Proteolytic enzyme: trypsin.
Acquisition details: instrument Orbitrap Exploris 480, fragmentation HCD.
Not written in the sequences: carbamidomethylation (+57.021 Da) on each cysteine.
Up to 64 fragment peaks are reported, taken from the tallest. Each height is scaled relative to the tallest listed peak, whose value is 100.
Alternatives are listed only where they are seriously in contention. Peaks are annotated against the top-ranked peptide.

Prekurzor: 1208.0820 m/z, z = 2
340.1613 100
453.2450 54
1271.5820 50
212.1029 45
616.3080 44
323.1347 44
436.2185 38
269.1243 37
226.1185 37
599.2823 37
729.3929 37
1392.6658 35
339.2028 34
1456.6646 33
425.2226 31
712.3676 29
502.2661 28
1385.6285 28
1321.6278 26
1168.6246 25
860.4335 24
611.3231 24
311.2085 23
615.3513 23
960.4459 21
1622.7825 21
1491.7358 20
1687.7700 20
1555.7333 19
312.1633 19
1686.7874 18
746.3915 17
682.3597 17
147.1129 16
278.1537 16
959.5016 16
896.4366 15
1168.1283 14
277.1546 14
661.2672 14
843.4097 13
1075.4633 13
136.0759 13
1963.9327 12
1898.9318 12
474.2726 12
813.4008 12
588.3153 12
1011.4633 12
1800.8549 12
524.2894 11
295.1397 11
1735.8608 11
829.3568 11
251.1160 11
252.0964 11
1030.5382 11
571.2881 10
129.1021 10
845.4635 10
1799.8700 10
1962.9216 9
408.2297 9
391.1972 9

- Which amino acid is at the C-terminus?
  Lysine, symbol K.

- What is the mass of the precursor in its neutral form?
  2414.149 Da, found by subtracting 1.00728 from the m/z and multiplying the difference by 2.

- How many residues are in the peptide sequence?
  The peptide is 22 residues long.

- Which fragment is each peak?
  y1-H2O+ 129.1021; immonium Y 136.0759; y1+ 147.1129; b2+ 212.1029; int(PGA) 226.1185; b3-H2O+ 251.1160; b3-NH3+ 252.0964; b3+ 269.1243; int(IY) 277.1546; y2+ 278.1537; b4-NH3+ 323.1347; int(PGAI) 339.2028; b4+ 340.1613; y3+ 425.2226; b5-NH3+ 436.2185; b5+ 453.2450; int(PGAIY) 502.2661; y4+ 524.2894; a6+ 588.3153; b6-NH3+ 599.2823; y5+ 611.3231; int(PGAIYL) 615.3513; b6+ 616.3080; int(PVDM[Oxidation]MA) 661.2672; y6+ 682.3597; b7-NH3+ 712.3676; b7+ 729.3929; y7+ 813.4008; b8-NH3+ 843.4097; b8+ 860.4335; y8-CH4SO+ 896.4366; b9+ 959.5016; y9-CH4SO+ 1011.4633; b10+ 1030.5382; y9+ 1075.4633; y11+ 1271.5820; y12-CH4SO+ 1321.6278; y12+ 1385.6285; y13-CH4SO+ 1392.6658; y13+ 1456.6646; y14-CH4SO+ 1491.7358; y14+ 1555.7333; y15-CH4SO+ 1622.7825; y15+ 1686.7874; y16-CH4SO+ 1735.8608; y16+ 1799.8700; y17-CH4SO+ 1898.9318; y17+ 1962.9216; y17+ M+1 1963.9327

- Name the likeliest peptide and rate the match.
  NPGAIYLMVANPVDM[Oxidation]MASVFMK
Posterior probability: 95%
Alternative assignments: NPGAIYLMVANPVDMM[Oxidation]ASVFMK (5%)
Same sequence; the site is what is uncertain.

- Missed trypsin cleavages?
  No.

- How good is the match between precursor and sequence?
  Calculation gives m/z 1208.0826, hence an error of -0.5 ppm.

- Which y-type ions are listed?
  y1, y2, y3, y4, y5, y6, y7, y9, y11, y12, y13, y14, y15, y16 and y17.

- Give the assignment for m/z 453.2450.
  The identity of the m/z 453.2450 peak is b5+: the first 5 residues (NPGAI), charge 1+.